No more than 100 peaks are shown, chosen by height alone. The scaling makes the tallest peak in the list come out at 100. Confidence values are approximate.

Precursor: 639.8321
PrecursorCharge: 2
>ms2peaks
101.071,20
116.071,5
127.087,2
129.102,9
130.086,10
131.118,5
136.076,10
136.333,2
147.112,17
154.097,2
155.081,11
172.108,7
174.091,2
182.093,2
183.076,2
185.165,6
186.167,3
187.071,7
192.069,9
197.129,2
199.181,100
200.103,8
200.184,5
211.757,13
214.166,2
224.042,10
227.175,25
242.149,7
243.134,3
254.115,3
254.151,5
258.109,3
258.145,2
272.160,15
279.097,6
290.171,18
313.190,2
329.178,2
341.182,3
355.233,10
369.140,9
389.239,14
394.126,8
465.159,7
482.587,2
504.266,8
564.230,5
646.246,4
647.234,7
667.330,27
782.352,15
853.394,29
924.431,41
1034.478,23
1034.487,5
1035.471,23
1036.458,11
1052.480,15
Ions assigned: 147.11 -> y1; 290.17 -> y2; 389.24 -> y3; 504.27 -> y4; 667.33 -> y5; 782.35 -> y6; 853.39 -> y7; 924.43 -> y8; 1052.48 -> y9; 227.18 -> b2; 355.23 -> b3; 129.10 -> y1-H2O; 130.09 -> y1-NH3; 272.16 -> y2-H2O; 1034.48 -> y9-H2O; 1035.47 -> y9-NH3; 199.18 -> a2; 172.11 -> int. QA-CO; 187.07 -> int. AD; 200.10 -> int. QA; 242.15 -> int. IQ; 243.13 -> int. VE[+14.0157]; 258.11 -> int. AAD; 279.10 -> int. DY; 394.13 -> int. DYD; 465.16 -> int. ADYD; 101.07 -> Imm-Q; 136.08 -> Imm-Y; 200.18 -> a2 isotope
Leading candidate: LIQAADYDVE[+14.0157]K (highly likely)
PTMs: methylation on E10; Formula: C57H91N13O20; Calculated monoisotopic mass: 1277.6503 Da; Error: -0.5 ppm; Intensity explained: 78%; Cleavages seen: 9 of 10; Protein's organism: Bacillus subtilis

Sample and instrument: Derived from Bacillus subtilis subsp. subtilis str. 168. Sample conditions: strain: 168. The digestion used trypsin. The instrument used was Q Exactive.